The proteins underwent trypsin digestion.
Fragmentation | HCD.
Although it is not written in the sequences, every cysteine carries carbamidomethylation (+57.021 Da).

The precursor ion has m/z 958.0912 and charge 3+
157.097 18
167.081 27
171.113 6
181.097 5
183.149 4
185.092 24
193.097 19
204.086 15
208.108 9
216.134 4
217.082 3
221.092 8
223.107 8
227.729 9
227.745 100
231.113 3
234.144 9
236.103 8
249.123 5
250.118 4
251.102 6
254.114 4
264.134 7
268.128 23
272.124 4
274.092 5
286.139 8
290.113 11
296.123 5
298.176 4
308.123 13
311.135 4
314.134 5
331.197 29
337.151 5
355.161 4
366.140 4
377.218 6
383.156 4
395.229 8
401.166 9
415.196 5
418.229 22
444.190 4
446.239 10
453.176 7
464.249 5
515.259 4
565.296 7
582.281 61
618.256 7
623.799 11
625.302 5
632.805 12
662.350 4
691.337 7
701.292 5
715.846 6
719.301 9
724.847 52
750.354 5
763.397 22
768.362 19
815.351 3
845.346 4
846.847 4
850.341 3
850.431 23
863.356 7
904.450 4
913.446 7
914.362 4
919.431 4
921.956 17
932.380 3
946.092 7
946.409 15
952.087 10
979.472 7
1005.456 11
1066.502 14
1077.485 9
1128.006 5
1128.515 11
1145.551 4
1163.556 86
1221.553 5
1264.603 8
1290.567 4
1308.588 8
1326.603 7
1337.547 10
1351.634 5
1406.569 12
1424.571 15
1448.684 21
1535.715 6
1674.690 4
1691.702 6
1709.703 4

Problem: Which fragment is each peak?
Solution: y2 = 234.144 | y3 = 331.197 | y4 = 418.229 | y5 = 565.296 | y7 = 763.397 | y8 = 850.431 | y9 = 979.472 | y10 = 1066.502 | y11 = 1163.556 | y11^2+ = 582.281 | y12 = 1264.603 | y12^2+ = 632.805 | y13 = 1351.634 | y14 = 1448.684 | y14^2+ = 724.847 | y15 = 1535.715 | y15^2+ = 768.362 | y18^2+ = 921.956 | y19^2+ = 1005.456 | y21^2+ = 1077.485 | y22^2+ = 1128.006 | b2 = 221.092 | b3 = 308.123 | b5 = 618.256 | b6 = 719.301 | b8 = 863.356 | b12 = 1337.547 | b13 = 1424.571 | b16 = 1709.703 | y2-H2O = 216.134 | y3-H2O^2+ = 157.097 | y11-H2O = 1145.551 | y12-H2O^2+ = 623.799 | y14-H2O^2+ = 715.846 | y18-NH3^2+ = 913.446 | b3-H2O = 290.113 | b4-H2O = 453.176 | b6-H2O = 701.292 | b8-H2O = 845.346 | b9-H3PO4 = 932.380 | b13-H2O = 1406.569 | b16-H2O = 1691.702 | a2 = 193.097 | precursor-H2O^3+ = 952.087 | int. SP-H2O = 167.081 | int. SP = 185.092 | int. SE = 217.082 | int. YS-CO = 223.107 | int. FT-H2O = 231.113 | int. FT = 249.123 | int. YS = 251.102 | int. SPS-H2O = 254.114 | int. PST-H2O = 268.128 | int. SPS = 272.124 | int. PST = 286.139 | int. PSE-H2O = 296.123 | int. PLS = 298.176 | int. YF = 311.135 | int. PSE = 314.134 | int. PPLS = 395.229 | int. PSES = 401.166 | y22^2+ isotope = 1128.515

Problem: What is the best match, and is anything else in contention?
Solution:
* GYSYFTGSS[+79.9663]PPLSPSTPSESPTFSPSK [0.98]

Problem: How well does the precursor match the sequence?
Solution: A theoretical m/z of 958.0915 puts the error at -0.4 ppm.

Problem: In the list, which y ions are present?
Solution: y2, y3, y4, y5, y7, y8, y9, y10, y11, y12, y13, y14, y15, y18, y19, y21 and y22.

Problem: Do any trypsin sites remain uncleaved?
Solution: No missed sites.

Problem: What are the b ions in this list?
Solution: b2, b3, b5, b6, b8, b12, b13 and b16.